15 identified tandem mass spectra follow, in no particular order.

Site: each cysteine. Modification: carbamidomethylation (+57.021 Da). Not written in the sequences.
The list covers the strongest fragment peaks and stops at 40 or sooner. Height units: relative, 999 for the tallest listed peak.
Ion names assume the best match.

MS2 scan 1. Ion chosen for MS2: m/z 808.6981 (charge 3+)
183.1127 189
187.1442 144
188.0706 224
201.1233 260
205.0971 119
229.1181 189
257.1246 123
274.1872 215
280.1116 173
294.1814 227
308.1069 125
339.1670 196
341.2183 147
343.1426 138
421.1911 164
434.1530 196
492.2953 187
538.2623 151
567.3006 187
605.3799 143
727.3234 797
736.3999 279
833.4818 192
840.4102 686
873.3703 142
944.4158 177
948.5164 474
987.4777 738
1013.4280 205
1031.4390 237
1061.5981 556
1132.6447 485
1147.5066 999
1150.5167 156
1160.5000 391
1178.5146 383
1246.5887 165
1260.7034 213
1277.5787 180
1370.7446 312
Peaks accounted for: [(201.12, "a2"), (229.12, "b2"), (280.11, "int(CF-CO)"), (294.18, "y2"), (308.11, "int(CF)"), (421.19, "int(CFL)"), (434.15, "int(LCC)"), (567.30, "y4"), (727.32, "y5"), (840.41, "y6"), (873.37, "b8"), (944.42, "b9"), (987.48, "y7"), (1013.43, "b10-H2O"), (1031.44, "b10"), (1147.51, "y8"), (1150.52, "a11"), (1160.50, "b11-H2O"), (1178.51, "b11"), (1246.59, "y9"), (1277.58, "b12")]
Peptide call: IDYGTGHEASFVCFLCCLFK - 99%
Calculated monoisotopic mass: 2423.0748 Da | Bonds covered: 11 of 19

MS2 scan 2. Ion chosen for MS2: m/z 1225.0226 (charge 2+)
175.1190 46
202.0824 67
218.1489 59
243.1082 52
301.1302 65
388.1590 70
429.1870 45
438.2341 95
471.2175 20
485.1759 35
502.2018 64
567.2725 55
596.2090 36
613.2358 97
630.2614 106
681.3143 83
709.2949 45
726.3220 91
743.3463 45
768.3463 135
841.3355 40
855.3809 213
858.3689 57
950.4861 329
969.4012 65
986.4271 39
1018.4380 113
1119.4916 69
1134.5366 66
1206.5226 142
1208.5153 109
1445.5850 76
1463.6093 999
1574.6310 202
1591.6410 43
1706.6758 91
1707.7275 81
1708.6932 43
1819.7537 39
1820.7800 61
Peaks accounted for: [(202.08, "b2"), (218.15, "y2"), (243.11, "int(NQ)"), (301.13, "int(NW)"), (388.16, "b3"), (429.19, "int(WNQ)"), (438.23, "y4"), (471.22, "int(NQLD)"), (485.18, "b4-NH3"), (502.20, "b4"), (567.27, "y5"), (613.24, "b5-NH3"), (630.26, "b5"), (681.31, "y6"), (726.32, "b6-NH3"), (743.35, "b6"), (768.35, "y7"), (841.34, "b7-NH3"), (855.38, "y8"), (858.37, "b7"), (969.40, "b8-NH3"), (986.43, "b8"), (1018.44, "y9"), (1119.49, "y10"), (1206.52, "y11"), (1445.59, "y13-H2O"), (1463.61, "y13"), (1574.63, "y14-NH3"), (1591.64, "y14"), (1706.68, "y15"), (1819.75, "y16")]
Peptide call: SNWNQLDQPCSTYSSNEGYAK - 99%
Calculated monoisotopic mass: 2448.0288 Da | Bonds covered: 16 of 20

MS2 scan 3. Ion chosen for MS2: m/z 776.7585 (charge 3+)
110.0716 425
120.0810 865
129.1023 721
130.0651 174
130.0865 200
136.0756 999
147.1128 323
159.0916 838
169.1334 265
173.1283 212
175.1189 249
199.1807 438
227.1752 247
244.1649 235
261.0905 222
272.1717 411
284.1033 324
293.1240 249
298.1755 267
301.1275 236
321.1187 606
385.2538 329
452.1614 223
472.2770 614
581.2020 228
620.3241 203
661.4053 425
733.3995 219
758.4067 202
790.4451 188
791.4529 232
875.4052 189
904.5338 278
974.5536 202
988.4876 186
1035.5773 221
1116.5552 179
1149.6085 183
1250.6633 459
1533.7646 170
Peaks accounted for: [(110.07, "imm H"), (120.08, "imm F"), (129.10, "y1-H2O"), (130.09, "y1-NH3"), (136.08, "imm Y"), (147.11, "y1"), (620.32, "y6"), (875.41, "b7"), (974.55, "y9"), (988.49, "b8")]
Peptide call: YVQHAFELLGPVLQLSSLGEK - 90%
Calculated monoisotopic mass: 2327.2525 Da | Bonds covered: 5 of 20

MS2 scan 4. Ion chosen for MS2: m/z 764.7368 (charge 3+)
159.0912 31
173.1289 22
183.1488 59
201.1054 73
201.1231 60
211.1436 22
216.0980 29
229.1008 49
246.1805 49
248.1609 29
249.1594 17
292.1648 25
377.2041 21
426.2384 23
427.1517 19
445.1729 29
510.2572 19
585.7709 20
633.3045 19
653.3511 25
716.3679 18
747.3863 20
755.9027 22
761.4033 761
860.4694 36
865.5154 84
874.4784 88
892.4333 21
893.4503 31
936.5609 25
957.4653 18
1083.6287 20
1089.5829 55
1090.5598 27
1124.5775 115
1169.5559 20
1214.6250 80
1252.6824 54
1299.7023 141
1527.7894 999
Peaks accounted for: [(377.20, "y3"), (761.40, "y7"), (874.48, "y8"), (892.43, "b8"), (1089.58, "y10"), (1090.56, "b10"), (1299.70, "y12")]
Peptide call: SDLSTFQITPISQIPSSLTEK - 90%
Calculated monoisotopic mass: 2291.1897 Da | Bonds covered: 7 of 20

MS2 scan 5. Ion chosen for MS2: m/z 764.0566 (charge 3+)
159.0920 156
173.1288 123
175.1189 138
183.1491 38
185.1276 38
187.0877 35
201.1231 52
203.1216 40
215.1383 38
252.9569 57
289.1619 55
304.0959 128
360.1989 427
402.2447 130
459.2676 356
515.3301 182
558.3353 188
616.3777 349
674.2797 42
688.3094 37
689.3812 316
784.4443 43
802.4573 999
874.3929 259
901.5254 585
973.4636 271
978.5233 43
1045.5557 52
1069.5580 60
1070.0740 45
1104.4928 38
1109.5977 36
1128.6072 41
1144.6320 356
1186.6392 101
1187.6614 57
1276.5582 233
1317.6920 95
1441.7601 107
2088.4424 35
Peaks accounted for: [(159.09, "imm W"), (173.13, "a2"), (175.12, "y1"), (201.12, "b2"), (215.14, "int(TL)"), (289.16, "y2"), (304.10, "int(MGD)"), (402.24, "y3"), (515.33, "y4"), (616.38, "y5"), (688.31, "b6"), (784.44, "y6-H2O"), (802.46, "y6"), (874.39, "b7"), (901.53, "y7"), (973.46, "b8"), (1104.49, "b9"), (1276.56, "b11"), (1317.69, "y11")]
Peptide call: SLKDEDWVMGDIVWTLINR - 99%
Calculated monoisotopic mass: 2289.1464 Da | Bonds covered: 13 of 18

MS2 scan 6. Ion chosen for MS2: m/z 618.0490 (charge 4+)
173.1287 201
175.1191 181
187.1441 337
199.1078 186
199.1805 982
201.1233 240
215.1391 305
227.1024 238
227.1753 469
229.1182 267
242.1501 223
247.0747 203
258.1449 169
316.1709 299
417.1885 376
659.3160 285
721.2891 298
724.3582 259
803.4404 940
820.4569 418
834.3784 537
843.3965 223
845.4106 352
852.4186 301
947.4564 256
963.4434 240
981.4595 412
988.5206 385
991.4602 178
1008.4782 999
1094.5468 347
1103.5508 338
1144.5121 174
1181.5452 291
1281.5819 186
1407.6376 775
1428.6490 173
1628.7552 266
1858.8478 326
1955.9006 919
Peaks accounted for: [(187.14, "a2"), (215.14, "b2"), (258.14, "y2-H2O"), (1144.51, "y9"), (1281.58, "y10"), (1428.65, "y11"), (1628.76, "y13"), (1858.85, "y15"), (1955.90, "y16")]
Peptide call: LTLDAPTESIFHFEGEDYKEK - 90%
Calculated monoisotopic mass: 2468.1747 Da | Bonds covered: 7 of 20

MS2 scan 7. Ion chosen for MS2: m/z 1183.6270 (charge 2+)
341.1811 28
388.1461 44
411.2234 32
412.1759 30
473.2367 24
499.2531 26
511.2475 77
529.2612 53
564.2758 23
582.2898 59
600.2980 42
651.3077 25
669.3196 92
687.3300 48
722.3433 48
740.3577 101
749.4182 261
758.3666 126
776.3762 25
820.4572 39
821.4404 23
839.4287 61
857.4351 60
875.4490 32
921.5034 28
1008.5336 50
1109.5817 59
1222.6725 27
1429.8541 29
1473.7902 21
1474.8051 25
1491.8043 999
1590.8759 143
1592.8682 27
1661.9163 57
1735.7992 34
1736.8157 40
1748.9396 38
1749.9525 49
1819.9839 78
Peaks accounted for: [(411.22, "y3"), (529.26, "b6-H2O"), (600.30, "b7-H2O"), (687.33, "b8-H2O"), (749.42, "y6"), (758.37, "b9-H2O"), (776.38, "b9"), (820.46, "y7"), (857.44, "b10-H2O"), (875.45, "b10"), (921.50, "y8"), (1008.53, "y9"), (1109.58, "y10"), (1222.67, "y11"), (1473.79, "y14-H2O"), (1474.81, "y14-H2O isotope"), (1491.80, "y14"), (1590.88, "y15"), (1661.92, "y16"), (1748.94, "y17"), (1749.95, "y17 isotope"), (1819.98, "y18")]
Peptide call: STASTVASAVPTALTSTAPQLTYK - 99%
Calculated monoisotopic mass: 2365.2377 Da | Bonds covered: 12 of 23

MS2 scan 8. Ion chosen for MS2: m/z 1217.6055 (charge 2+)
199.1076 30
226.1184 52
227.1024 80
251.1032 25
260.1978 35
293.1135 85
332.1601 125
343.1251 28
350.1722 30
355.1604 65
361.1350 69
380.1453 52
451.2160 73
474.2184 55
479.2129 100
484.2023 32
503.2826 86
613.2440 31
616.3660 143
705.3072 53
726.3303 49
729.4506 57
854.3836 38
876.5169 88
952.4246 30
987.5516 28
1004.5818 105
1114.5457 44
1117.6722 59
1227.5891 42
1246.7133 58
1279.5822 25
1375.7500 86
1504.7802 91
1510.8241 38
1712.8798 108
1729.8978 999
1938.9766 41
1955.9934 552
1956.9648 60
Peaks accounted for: [(199.11, "int(EP-CO)"), (226.12, "int(PQ)"), (227.10, "int(EP)"), (251.10, "int(SY)"), (260.20, "y2"), (293.11, "int(YE)"), (332.16, "b3-H2O"), (350.17, "b3"), (355.16, "int(EPQ)"), (380.15, "int(SYE)"), (451.22, "a4"), (479.21, "b4"), (484.20, "int(EPQE)"), (503.28, "y4"), (613.24, "int(PQEEE)"), (616.37, "y5"), (705.31, "b6"), (726.33, "int(PQEEEI)"), (729.45, "y6"), (876.52, "y7"), (987.55, "y8-NH3"), (1004.58, "y8"), (1117.67, "y9"), (1246.71, "y10"), (1375.75, "y11"), (1504.78, "y12"), (1712.88, "y14-NH3"), (1729.90, "y14"), (1938.98, "y16-NH3"), (1955.99, "y16")]
Peptide call: VSYEPEPQEEEIQFILNEIK - 99%
Calculated monoisotopic mass: 2433.1951 Da | Bonds covered: 13 of 19

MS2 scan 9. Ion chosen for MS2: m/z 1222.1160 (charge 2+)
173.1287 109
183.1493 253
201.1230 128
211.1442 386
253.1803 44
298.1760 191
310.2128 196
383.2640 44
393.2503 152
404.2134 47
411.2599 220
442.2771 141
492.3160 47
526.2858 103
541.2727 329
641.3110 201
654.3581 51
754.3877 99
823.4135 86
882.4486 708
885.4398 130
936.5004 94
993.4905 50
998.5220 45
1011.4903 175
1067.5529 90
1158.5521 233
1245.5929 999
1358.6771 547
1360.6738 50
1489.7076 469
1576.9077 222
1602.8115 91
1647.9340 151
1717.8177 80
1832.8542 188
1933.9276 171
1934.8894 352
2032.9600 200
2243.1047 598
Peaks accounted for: [(173.13, "a2"), (183.15, "int(LP-CO)"), (201.12, "b2"), (211.14, "int(LP)"), (298.18, "b3"), (310.21, "int(PIV)"), (383.26, "a4"), (393.25, "b4-H2O"), (404.21, "y3"), (411.26, "b4"), (492.32, "b5-H2O"), (526.29, "int(PIVTD)"), (541.27, "y4"), (641.31, "int(PIVTDD)"), (654.36, "y5"), (823.41, "b8-H2O"), (882.45, "y7"), (936.50, "b9-H2O"), (993.49, "y8-H2O"), (1011.49, "y8"), (1067.55, "b10-H2O"), (1158.55, "y9"), (1245.59, "y10"), (1358.68, "y11"), (1489.71, "y12"), (1602.81, "y13"), (1717.82, "y14"), (1832.85, "y15"), (2032.96, "y17"), (2243.10, "y19")]
Peptide call: SLPIVTDDLMISFEPMLHQEK - 99%
Calculated monoisotopic mass: 2442.2175 Da | Bonds covered: 15 of 20

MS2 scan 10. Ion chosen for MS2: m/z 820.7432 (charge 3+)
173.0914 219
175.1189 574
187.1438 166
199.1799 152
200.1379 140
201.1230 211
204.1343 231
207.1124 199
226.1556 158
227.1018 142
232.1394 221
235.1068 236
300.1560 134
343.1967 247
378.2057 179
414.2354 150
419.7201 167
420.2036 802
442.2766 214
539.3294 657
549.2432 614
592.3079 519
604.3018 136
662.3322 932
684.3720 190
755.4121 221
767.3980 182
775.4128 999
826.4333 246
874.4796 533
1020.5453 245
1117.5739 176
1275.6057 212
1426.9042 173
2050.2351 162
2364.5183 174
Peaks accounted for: [(175.12, "y1"), (232.14, "y2"), (300.16, "int(IDA)"), (343.20, "int(LAAS)"), (378.21, "b7 2+"), (420.20, "y4"), (549.24, "y5"), (662.33, "y6"), (684.37, "b6"), (755.41, "b7"), (775.41, "y7"), (826.43, "b8"), (874.48, "y8")]
Peptide call: RIDADLAASCAEAELVLLEGMGR - 90%
Calculated monoisotopic mass: 2459.2148 Da | Bonds covered: 10 of 22

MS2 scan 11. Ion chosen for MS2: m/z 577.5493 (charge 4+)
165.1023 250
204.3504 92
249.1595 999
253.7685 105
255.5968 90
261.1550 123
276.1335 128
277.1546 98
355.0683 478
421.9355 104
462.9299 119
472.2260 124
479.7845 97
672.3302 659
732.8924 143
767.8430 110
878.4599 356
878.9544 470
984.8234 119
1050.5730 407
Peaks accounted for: [(249.16, "a2"), (261.16, "y2"), (276.13, "int(FQ)"), (277.15, "b2"), (672.33, "y6"), (732.89, "y13 2+"), (878.46, "y15 2+"), (878.95, "y15 2+ isotope"), (1050.57, "y9")]
Peptide call: YIFQYQSDVIHKIPNEANK - 90%
Calculated monoisotopic mass: 2306.1695 Da | Bonds covered: 6 of 18

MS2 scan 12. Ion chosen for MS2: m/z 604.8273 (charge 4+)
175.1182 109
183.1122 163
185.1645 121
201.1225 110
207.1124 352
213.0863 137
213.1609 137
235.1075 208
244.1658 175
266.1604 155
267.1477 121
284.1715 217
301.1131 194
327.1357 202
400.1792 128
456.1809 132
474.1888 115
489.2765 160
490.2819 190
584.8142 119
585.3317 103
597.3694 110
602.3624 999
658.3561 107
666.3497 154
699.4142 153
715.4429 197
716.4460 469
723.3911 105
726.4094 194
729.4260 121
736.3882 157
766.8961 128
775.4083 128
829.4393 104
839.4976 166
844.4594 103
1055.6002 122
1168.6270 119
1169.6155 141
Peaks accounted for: [(266.16, "y2-H2O"), (267.15, "y2-NH3"), (284.17, "y2"), (301.11, "b3"), (400.18, "b4"), (584.81, "y10 2+"), (597.37, "y5"), (658.36, "y11 2+"), (666.35, "b7-NH3"), (726.41, "y6"), (736.39, "b8-H2O"), (766.90, "y13-NH3 2+"), (775.41, "y13 2+"), (839.50, "y7"), (1168.63, "y10")]
Peptide call: NGEVLLGALSFFNTNLETLVHK - 90%
Calculated monoisotopic mass: 2415.2798 Da | Bonds covered: 9 of 21

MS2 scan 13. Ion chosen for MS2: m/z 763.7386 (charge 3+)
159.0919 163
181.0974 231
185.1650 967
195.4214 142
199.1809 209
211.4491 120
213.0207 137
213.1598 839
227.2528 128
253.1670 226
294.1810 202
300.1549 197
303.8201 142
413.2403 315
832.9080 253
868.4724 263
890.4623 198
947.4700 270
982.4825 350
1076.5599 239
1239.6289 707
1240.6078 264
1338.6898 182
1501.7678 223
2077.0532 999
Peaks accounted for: [(185.17, "a2"), (213.16, "b2"), (300.15, "int(LAD)"), (413.24, "int(LLAD)"), (832.91, "y13 2+"), (890.46, "y7"), (982.48, "y16 2+"), (1076.56, "y9"), (1239.63, "y10"), (1338.69, "y11"), (1501.77, "y12"), (2077.05, "y17")]
Peptide call: VLLADLYYVYSVLEEESRK - 90%
Calculated monoisotopic mass: 2288.1940 Da | Bonds covered: 8 of 18

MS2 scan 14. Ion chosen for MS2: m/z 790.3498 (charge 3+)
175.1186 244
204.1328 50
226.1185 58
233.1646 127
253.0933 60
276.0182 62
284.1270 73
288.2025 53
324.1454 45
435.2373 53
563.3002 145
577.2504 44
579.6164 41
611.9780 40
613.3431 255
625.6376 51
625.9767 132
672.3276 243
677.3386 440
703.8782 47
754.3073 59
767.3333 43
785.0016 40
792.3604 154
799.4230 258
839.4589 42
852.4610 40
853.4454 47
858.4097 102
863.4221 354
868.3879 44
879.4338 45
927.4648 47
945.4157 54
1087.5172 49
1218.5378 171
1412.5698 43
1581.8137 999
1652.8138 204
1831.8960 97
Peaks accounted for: [(175.12, "y1"), (288.20, "y2"), (435.24, "y3"), (563.30, "y4"), (613.34, "y5-CH4SO"), (672.33, "b5"), (677.34, "y5"), (799.42, "y6-CH4SO"), (858.41, "b6"), (863.42, "y6"), (1218.54, "b10")]
Peptide call: KVCFHWTSGDCQWNQM[Oxidation]IR - 99%
Calculated monoisotopic mass: 2368.0300 Da | Bonds covered: 9 of 17

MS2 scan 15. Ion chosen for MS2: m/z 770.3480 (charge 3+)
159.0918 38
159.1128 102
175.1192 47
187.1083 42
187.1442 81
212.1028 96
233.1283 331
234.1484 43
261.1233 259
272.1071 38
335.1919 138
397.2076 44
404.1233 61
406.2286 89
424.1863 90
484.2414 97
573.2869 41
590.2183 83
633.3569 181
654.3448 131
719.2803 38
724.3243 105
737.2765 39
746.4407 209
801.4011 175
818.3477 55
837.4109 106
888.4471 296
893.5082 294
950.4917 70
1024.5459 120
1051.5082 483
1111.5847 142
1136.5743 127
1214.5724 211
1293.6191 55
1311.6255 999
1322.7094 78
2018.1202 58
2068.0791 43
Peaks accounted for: [(159.09, "y3-H2O 2+"), (159.11, "a2"), (187.11, "b2"), (335.19, "y3"), (404.12, "int(CNE)"), (406.23, "y4"), (590.22, "b5"), (633.36, "y6"), (719.28, "b6-H2O"), (746.44, "y7"), (818.35, "b7-H2O"), (893.51, "y8"), (1024.55, "y9"), (1111.58, "y10")]
Peptide call: SVCNEFVDSCSMFLNLASTK - 90%
Calculated monoisotopic mass: 2308.0174 Da | Bonds covered: 9 of 19

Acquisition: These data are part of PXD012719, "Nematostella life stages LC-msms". The biological source of the sample is Nematostella vectensis. The peptides result from digestion with trypsin. Measured on Q Exactive. Peaks come from MaxQuant's processed lists, in which most multiply charged fragments are given as 1+.